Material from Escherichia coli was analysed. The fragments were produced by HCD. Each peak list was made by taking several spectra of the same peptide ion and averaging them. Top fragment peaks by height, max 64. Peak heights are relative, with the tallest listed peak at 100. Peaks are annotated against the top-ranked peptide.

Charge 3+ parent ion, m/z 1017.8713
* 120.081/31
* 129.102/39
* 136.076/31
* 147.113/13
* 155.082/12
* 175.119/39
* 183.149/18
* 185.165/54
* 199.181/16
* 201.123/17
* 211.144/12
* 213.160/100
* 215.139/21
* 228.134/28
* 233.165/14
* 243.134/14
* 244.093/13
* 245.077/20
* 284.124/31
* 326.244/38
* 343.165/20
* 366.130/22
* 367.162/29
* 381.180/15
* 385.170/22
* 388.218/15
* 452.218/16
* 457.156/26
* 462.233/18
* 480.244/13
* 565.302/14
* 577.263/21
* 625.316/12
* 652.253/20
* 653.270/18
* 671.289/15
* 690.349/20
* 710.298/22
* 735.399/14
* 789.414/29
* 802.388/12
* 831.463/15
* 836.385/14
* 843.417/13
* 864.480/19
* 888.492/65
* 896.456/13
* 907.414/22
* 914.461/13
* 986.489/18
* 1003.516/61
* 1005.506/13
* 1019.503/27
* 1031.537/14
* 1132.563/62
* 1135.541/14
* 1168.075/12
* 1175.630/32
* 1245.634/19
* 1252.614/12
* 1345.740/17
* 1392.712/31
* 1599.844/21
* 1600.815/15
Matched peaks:
y1-H2O+	129.102
imm. Y	136.076
y1+	147.113
a2+	185.165
b2+	213.160
b3+	326.244
int(SDY)	366.130
y3+	381.180
y4-CH4SO+	388.218
y4+	452.218
y5+	565.302
y7+	735.399
y16-CH4SO+	1599.844
Proposed sequence: VLLLDN[Deamidated]LSDYIKPGM[Oxidation]SVEAIQGIIASM[Oxidation]K
Reliability: very likely, 90%
Other contenders: none
PTMs: deamidation on N6, oxidation on M15 and oxidation on M27; Molecular formula: C135H227N31O44S2; Theoretical neutral mass: 3050.5920 Da; Matched intensity: 26%; Bonds covered: 7 of 27